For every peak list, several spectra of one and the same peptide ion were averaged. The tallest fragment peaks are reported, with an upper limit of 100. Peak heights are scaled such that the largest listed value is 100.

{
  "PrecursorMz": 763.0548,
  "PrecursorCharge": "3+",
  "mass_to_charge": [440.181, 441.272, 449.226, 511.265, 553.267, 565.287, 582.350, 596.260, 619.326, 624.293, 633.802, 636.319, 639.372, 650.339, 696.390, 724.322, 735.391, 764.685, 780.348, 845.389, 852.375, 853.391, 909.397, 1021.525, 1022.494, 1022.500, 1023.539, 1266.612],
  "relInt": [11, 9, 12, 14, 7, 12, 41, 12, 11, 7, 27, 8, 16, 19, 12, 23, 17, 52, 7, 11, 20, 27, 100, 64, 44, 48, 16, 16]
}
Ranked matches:
* IGQVAIGGPGGNPFLGQQM(ox)SSQK - fairly confident, 90%
Modified residues: oxidation on M19 | Formula: C98H159N29O32S | Calculated mass: 2286.1427 Da | Backbone bonds with an ion: 10 of 22 | Stretches of unproven order: I1-I6, P9-N12, P13-F14, S20-K23
Assignments:
- y8, 909.397
- b12, 1021.525
- y9, 1022.494
- b6, 582.350
- y11(2+), 633.802
- y17(2+), 853.391
- y6, 724.322
- y7, 852.375
- b7, 639.372
- y11, 1266.612
- y5, 596.260
- b8, 696.390
- y4, 449.226
- y8-CH4SO, 845.389

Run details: The sample under study is from Zea mays. Fragmentation used: CID.